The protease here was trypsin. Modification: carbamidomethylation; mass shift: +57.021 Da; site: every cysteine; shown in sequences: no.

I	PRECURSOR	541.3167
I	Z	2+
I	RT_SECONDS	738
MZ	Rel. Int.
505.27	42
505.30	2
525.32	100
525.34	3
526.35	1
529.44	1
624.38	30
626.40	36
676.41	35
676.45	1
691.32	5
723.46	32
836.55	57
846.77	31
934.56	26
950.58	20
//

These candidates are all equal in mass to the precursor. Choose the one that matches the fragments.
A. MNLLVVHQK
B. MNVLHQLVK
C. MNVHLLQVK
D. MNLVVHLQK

Option D.

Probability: 99%
Peak annotations: y4 (525.32), y5 (624.38), y6 (723.46), y7 (836.55), y8 (950.58)